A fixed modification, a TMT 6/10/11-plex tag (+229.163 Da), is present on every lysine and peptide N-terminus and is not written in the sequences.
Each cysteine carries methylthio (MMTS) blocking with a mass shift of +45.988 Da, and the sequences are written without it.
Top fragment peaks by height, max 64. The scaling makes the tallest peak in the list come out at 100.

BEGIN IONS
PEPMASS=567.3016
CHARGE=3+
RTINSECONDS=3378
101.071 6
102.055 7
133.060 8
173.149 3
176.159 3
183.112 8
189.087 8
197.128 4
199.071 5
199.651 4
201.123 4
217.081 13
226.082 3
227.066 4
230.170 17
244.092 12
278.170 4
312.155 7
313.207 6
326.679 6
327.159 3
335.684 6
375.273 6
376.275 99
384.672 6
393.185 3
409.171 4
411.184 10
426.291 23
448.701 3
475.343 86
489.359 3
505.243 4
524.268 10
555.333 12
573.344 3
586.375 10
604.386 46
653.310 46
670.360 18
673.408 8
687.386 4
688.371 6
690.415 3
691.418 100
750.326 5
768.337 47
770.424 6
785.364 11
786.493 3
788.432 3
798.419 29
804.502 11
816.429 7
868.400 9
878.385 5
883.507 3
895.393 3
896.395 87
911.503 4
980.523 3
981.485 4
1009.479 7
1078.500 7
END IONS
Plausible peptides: {"T[Phospho]LEDQLSEVK": 0.99}
Modifications: phosphorylation on T1; Calculated monoisotopic mass: 1698.8847 Da; Error: -1.0 ppm; Matched intensity: 84%; Bond coverage: 9 of 9; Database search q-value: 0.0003; From protein: Myosin-4 (Myh4, Q5SX39); Species: Mus musculus; Observed mass: 1698.883 Da
Assignments:
mz,ion
376.28,y1
475.34,y2
604.39,y3
691.42,y4
804.50,y5
411.18,b1
524.27,b2
653.31,b3
768.34,b4
896.40,b5
1009.48,b6
586.38,y3-H2O
673.41,y4-H2O
786.49,y5-H2O
426.29,b2-H3PO4
555.33,b3-H3PO4
670.36,b4-H3PO4
750.33,b4-H2O
798.42,b5-H3PO4
878.39,b5-H2O
911.50,b6-H3PO4
1078.50,b7-H2O
868.40,a5
981.49,a6
183.11,LS-H2O internal
189.09,SE-CO internal
199.07,SE-H2O internal
201.12,LS internal
217.08,SE internal
244.09,DQ internal
101.07,immonium Q
102.06,immonium E
230.17,intact tag

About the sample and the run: The analysed material came from Mus musculus. The sample: strain: C57BL/6J; material: quadriceps muscle; extract: TiO2 phosphopeptide enrichment (acetyl-lysine flow-through); sex: female; mixed groups: young, aged, aged + Corylin, pooled reference. Protease used: trypsin. Spectra from Orbitrap Fusion Lumos.